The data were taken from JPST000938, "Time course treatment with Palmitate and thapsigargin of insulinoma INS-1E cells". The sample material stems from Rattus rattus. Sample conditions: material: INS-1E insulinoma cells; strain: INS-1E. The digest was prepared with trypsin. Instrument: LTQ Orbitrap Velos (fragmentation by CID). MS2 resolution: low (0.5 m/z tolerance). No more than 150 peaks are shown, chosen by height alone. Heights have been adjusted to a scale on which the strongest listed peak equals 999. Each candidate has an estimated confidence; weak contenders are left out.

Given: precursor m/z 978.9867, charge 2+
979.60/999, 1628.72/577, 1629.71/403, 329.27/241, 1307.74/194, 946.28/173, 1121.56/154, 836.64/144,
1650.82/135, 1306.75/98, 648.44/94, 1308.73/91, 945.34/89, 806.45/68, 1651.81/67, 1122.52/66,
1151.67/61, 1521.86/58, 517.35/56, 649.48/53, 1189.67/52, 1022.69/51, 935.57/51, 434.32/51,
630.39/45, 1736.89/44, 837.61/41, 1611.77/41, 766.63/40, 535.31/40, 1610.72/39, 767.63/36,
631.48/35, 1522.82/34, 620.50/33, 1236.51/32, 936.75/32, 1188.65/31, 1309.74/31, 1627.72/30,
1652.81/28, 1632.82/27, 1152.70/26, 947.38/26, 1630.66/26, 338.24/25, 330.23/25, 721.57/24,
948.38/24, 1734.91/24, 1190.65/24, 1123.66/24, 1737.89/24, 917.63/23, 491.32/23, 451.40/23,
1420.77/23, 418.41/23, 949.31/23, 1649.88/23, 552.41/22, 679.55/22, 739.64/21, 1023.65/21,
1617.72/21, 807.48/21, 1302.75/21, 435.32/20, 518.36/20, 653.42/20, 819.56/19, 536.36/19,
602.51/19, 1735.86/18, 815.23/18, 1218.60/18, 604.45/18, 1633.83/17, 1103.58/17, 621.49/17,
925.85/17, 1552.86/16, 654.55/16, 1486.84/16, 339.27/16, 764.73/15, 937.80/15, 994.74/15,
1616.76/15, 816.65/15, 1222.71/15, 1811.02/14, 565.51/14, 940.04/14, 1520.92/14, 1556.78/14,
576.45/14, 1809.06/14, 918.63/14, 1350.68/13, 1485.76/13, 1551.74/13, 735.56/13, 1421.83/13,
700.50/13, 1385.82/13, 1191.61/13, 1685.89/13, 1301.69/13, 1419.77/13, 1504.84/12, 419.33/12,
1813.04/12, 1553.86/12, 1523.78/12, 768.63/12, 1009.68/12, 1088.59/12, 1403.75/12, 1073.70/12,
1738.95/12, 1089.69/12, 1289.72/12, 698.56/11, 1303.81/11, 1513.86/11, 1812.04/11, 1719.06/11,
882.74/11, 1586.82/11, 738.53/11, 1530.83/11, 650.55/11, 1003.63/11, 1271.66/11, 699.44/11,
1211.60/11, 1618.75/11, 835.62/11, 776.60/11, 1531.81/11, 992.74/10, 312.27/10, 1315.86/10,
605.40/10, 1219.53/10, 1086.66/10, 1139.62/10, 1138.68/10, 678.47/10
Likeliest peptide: (itraq8)-IFRDGEEAGAYDGPR [99%]
PTMs: an iTRAQ 8-plex tag on the N-terminus
Calculated mass: 1955.9644 Da
Mass error: -2.8 ppm
Intensity explained: 34%
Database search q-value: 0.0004
Measured neutral mass: 1955.959 Da
Identified fragments: 329.27 (y3+), 418.41 (b1+), 565.51 (b2+), 721.57 (b3+), 806.45 (y8+), 807.48 (y8+ M+1), 819.56 (b4-NH3+), 836.64 (b4+), 837.61 (b4+ M+1), 935.57 (y9+), 936.75 (y9+ M+1), 1022.69 (b6+), 1023.65 (b6+ M+1), 1103.58 (y11-H2O+), 1121.56 (y11+), 1122.52 (y11+ M+1), 1151.67 (b7+), 1152.70 (b7+ M+1), 1218.60 (y12-H2O+), 1222.71 (b8+), 1236.51 (y12+), 1350.68 (b10+), 1513.86 (b11+), 1628.72 (b12+), 1629.71 (b12+ M+1), 1685.89 (b13+)